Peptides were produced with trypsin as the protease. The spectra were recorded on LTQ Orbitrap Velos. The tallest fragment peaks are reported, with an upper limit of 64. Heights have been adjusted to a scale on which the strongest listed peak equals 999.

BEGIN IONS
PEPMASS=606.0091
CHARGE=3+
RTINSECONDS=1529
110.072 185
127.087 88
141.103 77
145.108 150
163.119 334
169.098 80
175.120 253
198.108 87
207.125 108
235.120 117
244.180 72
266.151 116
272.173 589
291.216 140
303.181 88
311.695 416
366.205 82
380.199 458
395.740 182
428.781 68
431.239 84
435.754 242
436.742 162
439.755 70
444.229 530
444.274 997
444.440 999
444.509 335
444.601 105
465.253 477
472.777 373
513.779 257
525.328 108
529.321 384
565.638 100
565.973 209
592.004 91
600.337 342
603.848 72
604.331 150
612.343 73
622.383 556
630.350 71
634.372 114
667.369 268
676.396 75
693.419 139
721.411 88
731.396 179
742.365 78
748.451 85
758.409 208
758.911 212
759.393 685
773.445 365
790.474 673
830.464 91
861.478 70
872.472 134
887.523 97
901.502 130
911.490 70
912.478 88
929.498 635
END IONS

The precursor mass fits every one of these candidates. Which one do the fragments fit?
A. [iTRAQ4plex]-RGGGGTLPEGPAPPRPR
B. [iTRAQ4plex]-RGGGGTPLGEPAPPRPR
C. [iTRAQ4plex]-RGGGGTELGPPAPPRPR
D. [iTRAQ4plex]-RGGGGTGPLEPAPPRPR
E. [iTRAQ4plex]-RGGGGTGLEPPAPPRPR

Best fit: C
Number of matched b and y ions: 11 for A, 11 for B, 20 for C, 11 for D and 14 for E.

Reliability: 0.99
Peak annotations:
- b7+, 759.393
- y7+, 790.474
- b9+, 929.498
- y2+, 272.173
- y5+, 622.383
- b9++, 465.253
- b7++, 380.199
- y5++, 311.695
- y10++, 529.321
- y9++, 472.777
- y7-NH3+, 773.445
- parent-NH3+++, 600.337
- b10++, 513.779
- y1+, 175.120
- y8-NH3++, 435.754
- y16++ M+1, 758.911
- y16++, 758.409
- y7++, 395.740
- a7+, 731.396
- b8++, 436.742
- y6+, 693.419
- b8+, 872.472
- a9+, 901.502
- internal PPA, 266.151
- y4+, 525.328
- y8+, 887.523
- b9-NH3+, 912.478
- y5-NH3++, 303.181
- internal PA, 169.098
- b7-NH3+, 742.365
- internal PA-CO, 141.103
- y6-NH3+, 676.396
- b6-H2O+, 612.343
- b6+, 630.350
- b9-H2O+, 911.490